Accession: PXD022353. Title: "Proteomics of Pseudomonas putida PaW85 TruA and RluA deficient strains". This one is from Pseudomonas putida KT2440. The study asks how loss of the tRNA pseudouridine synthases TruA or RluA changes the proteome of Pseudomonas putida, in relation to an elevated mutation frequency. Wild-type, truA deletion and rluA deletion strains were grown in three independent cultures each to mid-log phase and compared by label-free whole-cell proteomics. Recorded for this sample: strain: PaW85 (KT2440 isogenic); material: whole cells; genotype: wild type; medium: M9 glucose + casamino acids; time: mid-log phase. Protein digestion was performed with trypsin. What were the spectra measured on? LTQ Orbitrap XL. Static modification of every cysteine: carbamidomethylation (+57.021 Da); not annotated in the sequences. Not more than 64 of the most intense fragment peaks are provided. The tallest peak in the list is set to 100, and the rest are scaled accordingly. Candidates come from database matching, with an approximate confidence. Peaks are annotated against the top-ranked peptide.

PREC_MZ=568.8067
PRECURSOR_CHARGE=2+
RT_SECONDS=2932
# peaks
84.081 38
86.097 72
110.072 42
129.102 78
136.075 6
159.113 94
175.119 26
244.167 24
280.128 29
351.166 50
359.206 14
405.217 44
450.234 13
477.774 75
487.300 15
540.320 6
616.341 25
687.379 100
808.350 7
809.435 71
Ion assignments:
- 175.119: y1
- 359.206: y3
- 487.300: y4
- 616.341: y5
- 687.379: y6
- 477.774: y9^2+
- 280.128: b3
- 351.166: b4
- 450.234: b5
- 84.081: immonium K-NH3
Possible identities: {"[Gln->pyro-Glu]-QAPAVAEKSPR": "near certain"}
Precursor error: +0.2 ppm; Backbone bonds with an ion: 8 of 10; Residues the ladder does not order: Q1-A2, S9-P10